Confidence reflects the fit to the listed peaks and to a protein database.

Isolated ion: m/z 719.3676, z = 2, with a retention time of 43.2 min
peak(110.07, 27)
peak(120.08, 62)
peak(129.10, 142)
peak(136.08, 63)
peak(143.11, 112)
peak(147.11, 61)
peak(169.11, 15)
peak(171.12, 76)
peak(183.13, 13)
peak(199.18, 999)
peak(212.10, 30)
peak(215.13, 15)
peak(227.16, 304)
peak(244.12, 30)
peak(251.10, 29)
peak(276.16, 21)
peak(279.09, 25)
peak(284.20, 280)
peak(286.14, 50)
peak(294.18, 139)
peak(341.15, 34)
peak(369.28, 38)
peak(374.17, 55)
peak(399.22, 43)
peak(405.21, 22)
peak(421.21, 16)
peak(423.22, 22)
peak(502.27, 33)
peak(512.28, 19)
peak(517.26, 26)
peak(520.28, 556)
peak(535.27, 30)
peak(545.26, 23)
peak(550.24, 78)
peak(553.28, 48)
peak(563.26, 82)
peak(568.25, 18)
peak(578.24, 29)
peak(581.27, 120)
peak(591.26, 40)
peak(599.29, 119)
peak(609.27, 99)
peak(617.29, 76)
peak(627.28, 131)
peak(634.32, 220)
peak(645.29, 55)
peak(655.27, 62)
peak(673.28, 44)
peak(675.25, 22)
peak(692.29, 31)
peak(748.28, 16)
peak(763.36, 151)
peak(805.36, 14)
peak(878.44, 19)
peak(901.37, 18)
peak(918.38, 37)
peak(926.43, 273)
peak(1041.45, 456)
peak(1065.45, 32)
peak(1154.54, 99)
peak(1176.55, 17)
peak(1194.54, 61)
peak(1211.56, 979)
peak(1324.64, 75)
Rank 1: IIGLDYENPEFK
Confidence: 0.99
Theoretical neutral mass: 1436.7187 Da
Backbone bonds with an ion: 11 of 11
Precursor neutral mass: 1436.721 Da
Fragment ions:
peak(110.07, 27) (n/a)
peak(120.08, 62) (F immonium)
peak(129.10, 142) (n/a)
peak(136.08, 63) (Y immonium)
peak(143.11, 112) (n/a)
peak(147.11, 61) (y1)
peak(169.11, 15) (n/a)
peak(171.12, 76) (n/a)
peak(183.13, 13) (n/a)
peak(199.18, 999) (a2)
peak(212.10, 30) (int. NP)
peak(215.13, 15) (n/a)
peak(227.16, 304) (n/a)
peak(244.12, 30) (n/a)
peak(251.10, 29) (n/a)
peak(276.16, 21) (n/a)
peak(279.09, 25) (n/a)
peak(284.20, 280) (b3)
peak(286.14, 50) (n/a)
peak(294.18, 139) (y2)
peak(341.15, 34) (int. ENP)
peak(369.28, 38) (n/a)
peak(374.17, 55) (int. PEF)
peak(399.22, 43) (int. IGLD)
peak(405.21, 22) (y3-H2O)
peak(421.21, 16) (n/a)
peak(423.22, 22) (y3)
peak(502.27, 33) (y4-H2O)
peak(512.28, 19) (n/a)
peak(517.26, 26) (n/a)
peak(520.28, 556) (y4)
peak(535.27, 30) (n/a)
peak(545.26, 23) (n/a)
peak(550.24, 78) (n/a)
peak(553.28, 48) (n/a)
peak(563.26, 82) (n/a)
peak(568.25, 18) (n/a)
peak(578.24, 29) (n/a)
peak(581.27, 120) (n/a)
peak(591.26, 40) (n/a)
peak(599.29, 119) (n/a)
peak(609.27, 99) (n/a)
peak(617.29, 76) (y5-NH3)
peak(627.28, 131) (n/a)
peak(634.32, 220) (y5)
peak(645.29, 55) (n/a)
peak(655.27, 62) (n/a)
peak(673.28, 44) (n/a)
peak(675.25, 22) (n/a)
peak(692.29, 31) (n/a)
peak(748.28, 16) (n/a)
peak(763.36, 151) (y6)
peak(805.36, 14) (n/a)
peak(878.44, 19) (n/a)
peak(901.37, 18) (n/a)
peak(918.38, 37) (n/a)
peak(926.43, 273) (y7)
peak(1041.45, 456) (y8)
peak(1065.45, 32) (n/a)
peak(1154.54, 99) (y9)
peak(1176.55, 17) (n/a)
peak(1194.54, 61) (n/a)
peak(1211.56, 979) (y10)
peak(1324.64, 75) (y11)

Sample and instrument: Protease for the digest: trypsin.